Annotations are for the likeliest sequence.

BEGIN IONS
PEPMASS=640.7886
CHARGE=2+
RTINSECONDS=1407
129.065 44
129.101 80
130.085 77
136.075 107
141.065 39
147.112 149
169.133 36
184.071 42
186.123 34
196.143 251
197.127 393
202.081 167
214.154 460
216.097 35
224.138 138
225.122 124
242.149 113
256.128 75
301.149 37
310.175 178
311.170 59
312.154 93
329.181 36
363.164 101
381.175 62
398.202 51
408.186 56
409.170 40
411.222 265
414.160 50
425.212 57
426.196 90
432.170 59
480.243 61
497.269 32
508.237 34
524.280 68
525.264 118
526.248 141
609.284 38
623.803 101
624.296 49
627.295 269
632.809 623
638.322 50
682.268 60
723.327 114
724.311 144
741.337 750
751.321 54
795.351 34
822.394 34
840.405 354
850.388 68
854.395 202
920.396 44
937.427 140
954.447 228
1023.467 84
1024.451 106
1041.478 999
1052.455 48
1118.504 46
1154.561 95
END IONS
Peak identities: no ion series assigned
Likeliest peptide: unassigned
Measured neutral mass: 1279.563 Da

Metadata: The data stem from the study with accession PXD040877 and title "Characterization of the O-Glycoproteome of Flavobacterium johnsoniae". The sample was prepared from Flavobacterium johnsoniae UW101. Experimental condition: strain: UW101; material: soluble fraction; extract: SDS-PAGE gel bands, trypsin digest. Proteolysis: trypsin. The instrument used was Orbitrap Fusion Lumos.